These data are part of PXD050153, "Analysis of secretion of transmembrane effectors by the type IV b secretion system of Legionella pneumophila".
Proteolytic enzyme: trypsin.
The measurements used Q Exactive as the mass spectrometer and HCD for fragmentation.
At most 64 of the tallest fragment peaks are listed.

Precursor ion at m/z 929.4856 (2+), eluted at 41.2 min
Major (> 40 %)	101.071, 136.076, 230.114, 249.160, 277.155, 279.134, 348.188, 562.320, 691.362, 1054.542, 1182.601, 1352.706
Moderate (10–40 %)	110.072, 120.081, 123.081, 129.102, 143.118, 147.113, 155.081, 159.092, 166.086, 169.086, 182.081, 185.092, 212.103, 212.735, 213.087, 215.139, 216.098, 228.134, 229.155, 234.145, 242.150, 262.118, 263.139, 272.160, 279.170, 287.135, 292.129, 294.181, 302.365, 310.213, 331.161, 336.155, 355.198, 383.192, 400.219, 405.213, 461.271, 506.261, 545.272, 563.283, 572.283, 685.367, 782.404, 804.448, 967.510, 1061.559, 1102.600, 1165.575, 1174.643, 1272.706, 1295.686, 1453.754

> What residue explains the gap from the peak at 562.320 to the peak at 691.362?
Taking the difference yields 129.042, in agreement with glutamate (E), residue mass 129.043.

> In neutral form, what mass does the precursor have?
With 1.00728 as the proton mass, (m/z − 1.00728) × 2 = 1856.957 Da.

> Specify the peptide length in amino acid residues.
Peptide length = 16 residues.

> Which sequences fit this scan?
* LYQTGIQSYIETLNSK 99%

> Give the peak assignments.
136.076,Imm-Y
249.160,a_2
101.071,Imm-Q
1054.542,y_9
1182.601,y_10
562.320,y_5
277.155,b_2
348.188,y_3
691.362,y_6
230.114,QT internal
1352.706,y_12
292.129,YQ internal
1453.754,y_13
405.213,b_3
1165.575,y_10-NH3
804.448,y_7
967.510,y_8
461.271,y_4
234.145,y_2
287.135,QTG internal
272.160,TGI internal
212.103,QT-H2O internal
1295.686,y_11
147.113,y_1
563.283,b_5
400.219,QTGI internal
129.102,y_1-H2O
215.139,TL internal
782.404,y_14-H2O^2+
545.272,b_5-H2O
242.150,IQ internal
216.098,QS internal
506.261,b_4
331.161,y_3-NH3
228.134,LN internal

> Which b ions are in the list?
b2, b3, b4 and b5.

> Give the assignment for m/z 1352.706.
m/z 1352.706: y_12, the last 12 residues (GIQSYIETLNSK), charge 1+.